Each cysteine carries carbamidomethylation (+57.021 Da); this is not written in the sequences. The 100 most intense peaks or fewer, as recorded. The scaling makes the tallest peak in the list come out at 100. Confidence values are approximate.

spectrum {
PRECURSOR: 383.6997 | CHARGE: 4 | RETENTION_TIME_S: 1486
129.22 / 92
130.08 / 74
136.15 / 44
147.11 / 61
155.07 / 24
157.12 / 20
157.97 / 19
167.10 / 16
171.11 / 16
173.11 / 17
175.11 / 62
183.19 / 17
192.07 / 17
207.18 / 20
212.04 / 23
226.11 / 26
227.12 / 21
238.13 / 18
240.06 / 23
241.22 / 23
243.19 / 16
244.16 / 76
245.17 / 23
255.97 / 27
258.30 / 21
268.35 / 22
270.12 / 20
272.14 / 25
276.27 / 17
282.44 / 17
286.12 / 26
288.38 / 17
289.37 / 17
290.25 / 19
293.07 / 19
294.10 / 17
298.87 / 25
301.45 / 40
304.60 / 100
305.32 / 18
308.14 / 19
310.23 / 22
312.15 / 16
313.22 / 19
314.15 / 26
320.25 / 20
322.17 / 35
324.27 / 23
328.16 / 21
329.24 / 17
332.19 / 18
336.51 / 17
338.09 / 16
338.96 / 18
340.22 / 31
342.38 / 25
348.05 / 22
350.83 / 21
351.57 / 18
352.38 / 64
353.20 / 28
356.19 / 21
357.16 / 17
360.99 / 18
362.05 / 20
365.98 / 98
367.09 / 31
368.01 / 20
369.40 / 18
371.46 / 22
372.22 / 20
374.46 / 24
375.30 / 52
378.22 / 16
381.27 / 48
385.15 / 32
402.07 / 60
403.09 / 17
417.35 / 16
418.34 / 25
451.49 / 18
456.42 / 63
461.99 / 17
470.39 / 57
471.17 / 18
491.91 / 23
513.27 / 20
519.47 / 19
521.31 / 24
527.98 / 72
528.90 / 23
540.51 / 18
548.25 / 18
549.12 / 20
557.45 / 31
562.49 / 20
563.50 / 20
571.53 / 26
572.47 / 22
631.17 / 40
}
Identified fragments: 147.11 (y1 +K), 244.16 (y2 +P), 365.98 (y6^2+), 470.39 (b8^2+), 527.98 (b9^2+ +D), 352.38 (b9^3+), 129.22 (a1 or y1-H2O), 402.07 (b4 or b7^2+)
Top hit: RGSTFRPHDSFPK, probability 0.99
Modified residues: none
Formula: C68H102N22O19
Theoretical neutral mass: 1530.7692 Da
Intensity explained: 20%
Protein's organism: Mus musculus
Stretches of unproven order: R1-P7, S10-F11

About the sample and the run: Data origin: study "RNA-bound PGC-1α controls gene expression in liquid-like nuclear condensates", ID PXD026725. Material from Mus musculus was analysed. Proteolytic enzyme: trypsin. Expect fragment mass errors of up to 0.5 m/z.